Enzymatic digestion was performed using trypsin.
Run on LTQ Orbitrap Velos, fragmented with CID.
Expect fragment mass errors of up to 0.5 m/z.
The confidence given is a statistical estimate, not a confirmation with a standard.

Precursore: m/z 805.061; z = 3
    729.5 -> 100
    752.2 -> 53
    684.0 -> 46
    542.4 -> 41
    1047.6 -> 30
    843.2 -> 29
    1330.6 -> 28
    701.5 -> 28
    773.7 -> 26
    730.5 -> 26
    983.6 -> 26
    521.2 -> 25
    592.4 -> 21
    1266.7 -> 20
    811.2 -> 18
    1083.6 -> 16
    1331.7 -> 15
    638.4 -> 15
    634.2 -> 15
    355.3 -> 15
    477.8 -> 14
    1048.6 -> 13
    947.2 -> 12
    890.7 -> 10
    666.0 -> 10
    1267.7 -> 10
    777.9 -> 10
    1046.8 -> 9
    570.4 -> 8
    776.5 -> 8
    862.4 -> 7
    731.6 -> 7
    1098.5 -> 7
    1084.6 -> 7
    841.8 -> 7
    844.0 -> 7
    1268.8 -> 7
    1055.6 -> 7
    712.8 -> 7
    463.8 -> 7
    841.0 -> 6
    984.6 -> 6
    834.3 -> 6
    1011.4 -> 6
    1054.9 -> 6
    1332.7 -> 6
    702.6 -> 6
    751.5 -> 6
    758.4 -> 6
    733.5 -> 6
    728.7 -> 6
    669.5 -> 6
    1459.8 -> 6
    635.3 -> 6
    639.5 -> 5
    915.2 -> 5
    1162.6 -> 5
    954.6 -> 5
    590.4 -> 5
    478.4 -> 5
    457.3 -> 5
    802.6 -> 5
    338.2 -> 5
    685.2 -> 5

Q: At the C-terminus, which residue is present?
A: Arginine, symbol R.

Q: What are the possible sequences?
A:
#1 (itraq8)-SEAHPQEPADGQEVLQAM(ox)R (very high)

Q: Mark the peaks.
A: 521.2 (y4), 634.2 (y5), 733.5 (y6), 862.4 (y7), 1047.6 (y9), 1330.6 (y12), 666.0 (y12^2+), 1459.8 (y13), 843.2 (y15^2+), 592.4 (b3), 729.5 (b4), 954.6 (b6), 477.8 (b6^2+), 1083.6 (b7), 542.4 (b7^2+), 684.0 (b10^2+), 776.5 (b12^2+), 841.0 (b13^2+), 890.7 (b14^2+), 1046.8 (b17^2+), 701.5 (a4), 1055.6 (a7), 947.2 (b15^2+ or y17^2+), 635.3 (y5 13C), 1048.6 (y9 13C), 1084.6 (b7 13C), 1331.7 (y12 13C)

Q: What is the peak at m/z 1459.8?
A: The peak at m/z 1459.8 comes from y13, that is, the last 13 residues (EPADGQEVLQAMR), charge 1+.

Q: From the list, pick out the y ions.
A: y4, y5, y6, y7, y9, y12, y13 and y15.

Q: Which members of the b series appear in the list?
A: b3, b4, b6, b7, b10, b12, b13, b14 and b17.